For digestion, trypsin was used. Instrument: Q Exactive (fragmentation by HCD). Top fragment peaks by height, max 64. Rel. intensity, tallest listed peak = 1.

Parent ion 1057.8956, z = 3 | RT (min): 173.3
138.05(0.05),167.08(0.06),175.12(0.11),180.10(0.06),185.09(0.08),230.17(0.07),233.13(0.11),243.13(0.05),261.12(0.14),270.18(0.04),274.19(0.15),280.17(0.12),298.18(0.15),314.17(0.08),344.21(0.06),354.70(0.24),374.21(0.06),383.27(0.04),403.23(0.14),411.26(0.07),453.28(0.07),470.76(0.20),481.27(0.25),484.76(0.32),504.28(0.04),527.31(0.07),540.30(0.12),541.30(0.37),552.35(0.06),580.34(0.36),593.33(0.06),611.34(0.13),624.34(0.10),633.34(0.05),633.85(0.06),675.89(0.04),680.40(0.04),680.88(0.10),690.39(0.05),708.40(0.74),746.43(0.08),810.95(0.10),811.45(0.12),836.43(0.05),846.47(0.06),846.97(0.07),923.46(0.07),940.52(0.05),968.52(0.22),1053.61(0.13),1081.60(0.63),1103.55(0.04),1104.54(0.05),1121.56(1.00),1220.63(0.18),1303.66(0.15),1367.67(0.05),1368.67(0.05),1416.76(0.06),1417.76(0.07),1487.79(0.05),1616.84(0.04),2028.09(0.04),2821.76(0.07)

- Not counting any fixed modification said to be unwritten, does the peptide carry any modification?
  Yes - a TMT 6/10/11-plex tag on the N-terminus and oxidation on M15.

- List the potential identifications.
  [+229.1629]-NHVQPYIPSILEALM[+15.9949]VPTSQGFTEVR
ID confidence: near certain

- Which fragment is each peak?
  - int. PS-H2O, 167.08
- y1, 175.12
- int. PS, 185.09
- whole tag, 230.17
- int. PY-CO, 233.13
- int. LE, 243.13
- int. PY, 261.12
- y2, 274.19
- int. IPS-H2O, 280.17
- int. IPS, 298.18
- int. LEA, 314.17
- b1, 344.21
- b4++, 354.70
- int. PYI, 374.21
- y3, 403.23
- int. IPSI, 411.26
- a2, 453.28
- b2, 481.27
- b6++, 484.76
- y4, 504.28
- int. PSILE, 540.30
- b7++, 541.30
- a3, 552.35
- b3, 580.34
- int. PSILEA, 611.34
- b9-H2O++, 624.34
- b9++, 633.34
- b9++ isotope, 633.85
- a4, 680.40
- b10-H2O++, 680.88
- b4-H2O, 690.39
- b4, 708.40
- b11++, 746.43
- b12++, 810.95
- b12++ isotope, 811.45
- y7, 836.43
- b13++, 846.47
- b13++ isotope, 846.97
- y8, 923.46
- a6, 940.52
- b6, 968.52
- a7, 1053.61
- b7, 1081.60
- y10-H2O, 1103.55
- y10-NH3, 1104.54
- y10, 1121.56
- y11, 1220.63
- y12-CH4SO, 1303.66
- y12, 1367.67
- y12 isotope, 1368.67
- y13-CH4SO, 1416.76
- y13-CH4SO isotope, 1417.76
- y14-CH4SO, 1487.79
- y15-CH4SO, 1616.84

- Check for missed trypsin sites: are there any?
  No site was missed.

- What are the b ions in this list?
  b1, b2, b3, b4, b6, b7, b9, b11, b12 and b13.